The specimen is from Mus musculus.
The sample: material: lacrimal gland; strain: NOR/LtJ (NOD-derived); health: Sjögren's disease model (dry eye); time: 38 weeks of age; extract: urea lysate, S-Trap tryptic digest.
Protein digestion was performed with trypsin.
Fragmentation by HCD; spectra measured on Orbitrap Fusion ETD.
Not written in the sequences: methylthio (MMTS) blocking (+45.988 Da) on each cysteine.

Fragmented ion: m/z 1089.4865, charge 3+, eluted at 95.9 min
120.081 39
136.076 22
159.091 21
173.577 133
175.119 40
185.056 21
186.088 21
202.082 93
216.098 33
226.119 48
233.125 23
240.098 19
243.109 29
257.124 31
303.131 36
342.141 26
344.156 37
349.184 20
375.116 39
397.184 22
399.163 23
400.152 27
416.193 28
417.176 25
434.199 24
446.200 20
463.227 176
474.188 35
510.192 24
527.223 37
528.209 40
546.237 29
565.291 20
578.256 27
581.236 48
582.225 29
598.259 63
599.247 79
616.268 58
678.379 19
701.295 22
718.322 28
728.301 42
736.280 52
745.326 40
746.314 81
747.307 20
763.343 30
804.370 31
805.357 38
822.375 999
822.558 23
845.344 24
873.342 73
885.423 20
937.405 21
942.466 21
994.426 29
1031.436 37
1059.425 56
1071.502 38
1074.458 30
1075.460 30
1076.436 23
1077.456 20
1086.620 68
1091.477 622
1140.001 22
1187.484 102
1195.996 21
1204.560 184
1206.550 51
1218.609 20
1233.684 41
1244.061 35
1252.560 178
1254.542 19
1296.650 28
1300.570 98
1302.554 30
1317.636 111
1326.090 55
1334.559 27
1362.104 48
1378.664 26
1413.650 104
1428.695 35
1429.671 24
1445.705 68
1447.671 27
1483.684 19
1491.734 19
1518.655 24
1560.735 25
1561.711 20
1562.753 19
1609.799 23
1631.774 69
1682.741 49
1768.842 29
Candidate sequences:
#1 SNTGGQAFPQCVFDHWQILPGDPFDNSSR	99%
Modified residues: only the fixed ones; Calculated mass: 3265.4346 Da; Precursor mass error: +0.9 ppm; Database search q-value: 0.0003; From protein: Elongation factor 2 (Eef2, P58252); Protein positions: 802-830; Organism: Mus musculus; Neutral mass: 3265.438 Da; Order taken from the database: S1-N2, Q6-A7, P9-Q10, C11-D14, P23-F24
Peak annotations:
120.081	imm F
159.091	imm W
175.119	y1
185.056	b2-NH3
186.088	internal GQ
202.082	b2
216.098	internal NT
226.119	internal PQ
243.109	internal GGQ
257.124	internal GQA
303.131	b3
342.141	b4-H2O
344.156	internal TGGQ
349.184	y3
375.116	internal PQC
399.163	b5-H2O
400.152	b5-NH3
417.176	b5
446.200	y4-NH3
463.227	y4
474.188	internal PQCV
527.223	b6-H2O
528.209	b6-NH3
546.237	y10 2+
565.291	internal HWQI
578.256	y5
598.259	b7-H2O
599.247	b7-NH3
616.268	b7
736.280	internal PQCVFD
745.326	b8-H2O
746.314	b8-NH3
763.343	b8
804.370	y7-H2O
805.357	y7-NH3
822.375	y7
937.405	y8
994.426	y9
1074.458	y10-NH3
1075.460	y10-NH3 13C
1091.477	y10
1140.001	y19 2+
1204.560	y11
1244.061	y21-NH3 2+
1252.560	y21 2+
1317.636	y12
1326.090	y22 2+
1428.695	y13-NH3
1445.705	y13
1631.774	y14
1768.842	y15